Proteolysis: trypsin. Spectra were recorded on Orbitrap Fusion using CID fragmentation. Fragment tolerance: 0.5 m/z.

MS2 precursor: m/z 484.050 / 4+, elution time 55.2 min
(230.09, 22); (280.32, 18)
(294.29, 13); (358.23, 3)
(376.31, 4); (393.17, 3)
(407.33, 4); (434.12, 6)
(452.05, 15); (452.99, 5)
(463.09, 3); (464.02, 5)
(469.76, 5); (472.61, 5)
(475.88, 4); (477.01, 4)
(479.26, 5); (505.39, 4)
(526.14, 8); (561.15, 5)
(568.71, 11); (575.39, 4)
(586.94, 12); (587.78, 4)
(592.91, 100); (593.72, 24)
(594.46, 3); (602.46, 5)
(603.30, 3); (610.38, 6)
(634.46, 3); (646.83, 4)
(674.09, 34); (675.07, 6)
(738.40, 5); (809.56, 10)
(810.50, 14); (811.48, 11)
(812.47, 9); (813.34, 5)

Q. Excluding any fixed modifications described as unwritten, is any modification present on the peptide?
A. Yes, the peptide has a TMT 6/10/11-plex tag on the N-terminus, a TMT 6/10/11-plex tag on K1, a TMT 6/10/11-plex tag on K4 and a TMT 6/10/11-plex tag on K8.

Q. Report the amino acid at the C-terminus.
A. K (lysine).

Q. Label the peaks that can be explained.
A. 376.31: y1, 505.39: y2, 634.46: y3, 674.09: y7++, 294.29: b1++, 358.23: y1-H2O

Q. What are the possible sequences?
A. [TMT6plex]-K[TMT6plex]PEK[TMT6plex]EEEK[TMT6plex]
Est. probability: 95%

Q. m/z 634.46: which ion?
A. That's y3 at m/z 634.46, in other words the last 3 residues (EEK), charge 1+.

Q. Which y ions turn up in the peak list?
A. y1, y2, y3 and y7.